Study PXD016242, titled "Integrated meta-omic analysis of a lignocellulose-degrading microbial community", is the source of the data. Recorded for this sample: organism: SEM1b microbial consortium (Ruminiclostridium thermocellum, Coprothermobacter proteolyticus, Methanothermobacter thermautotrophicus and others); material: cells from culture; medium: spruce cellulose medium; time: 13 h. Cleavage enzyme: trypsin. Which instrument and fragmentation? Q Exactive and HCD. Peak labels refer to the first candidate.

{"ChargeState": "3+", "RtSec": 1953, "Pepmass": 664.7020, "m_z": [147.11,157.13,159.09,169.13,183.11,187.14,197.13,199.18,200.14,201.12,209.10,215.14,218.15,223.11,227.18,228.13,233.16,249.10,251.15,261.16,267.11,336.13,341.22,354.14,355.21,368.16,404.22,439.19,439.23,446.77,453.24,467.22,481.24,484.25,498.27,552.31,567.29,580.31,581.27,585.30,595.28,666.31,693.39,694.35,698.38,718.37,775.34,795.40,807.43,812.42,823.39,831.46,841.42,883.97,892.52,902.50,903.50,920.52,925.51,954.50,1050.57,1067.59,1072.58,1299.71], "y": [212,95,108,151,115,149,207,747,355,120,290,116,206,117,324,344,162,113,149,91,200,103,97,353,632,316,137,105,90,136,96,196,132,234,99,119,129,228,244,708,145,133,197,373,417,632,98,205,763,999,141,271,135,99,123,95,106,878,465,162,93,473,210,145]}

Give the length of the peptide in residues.
17 residues in total.

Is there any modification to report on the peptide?
None.

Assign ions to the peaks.
812.42 -> y7, 920.52 -> b8, 807.43 -> b7, 199.18 -> a2, 585.30 -> y5, 355.21 -> y3, 1067.59 -> b9, 925.51 -> y8, 698.38 -> y6, 200.14 -> y2-H2O, 354.14 -> int. SEH, 228.13 -> int. LN, 227.18 -> b2, 368.16 -> int. TEH, 209.10 -> int. HA, 484.25 -> y4, 580.31 -> b5, 147.11 -> y1, 1072.58 -> y9, 197.13 -> int. LT-H2O, 218.15 -> y2, 795.40 -> y7-NH3, 267.11 -> int. EH, 693.39 -> b6, 467.22 -> y4-NH3, 233.16 -> int. LF-CO, 251.15 -> int. HL, 187.14 -> int. LT-CO, 1299.71 -> y11, 404.22 -> b7++, 481.24 -> int. LTEH, 567.29 -> y5-H2O, 892.52 -> a8, 201.12 -> y2-NH3, 552.31 -> a5, 215.14 -> int. LT, 249.10 -> int. EH-H2O, 903.50 -> b8-NH3, 439.19 -> int. TEHA, 336.13 -> int. SEH-H2O, 341.22 -> int. LNL, 902.50 -> b8-H2O, 261.16 -> int. LF

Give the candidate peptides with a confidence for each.
ILSEHLNLFINLTEHAK
Probability correct: 0.99

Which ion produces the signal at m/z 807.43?
The ion b7 accounts for m/z 807.43: the first 7 residues (ILSEHLN), charge 1+.

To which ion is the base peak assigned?
The signal at m/z 812.42 is annotated y7: the last 7 residues (NLTEHAK), charge 1+.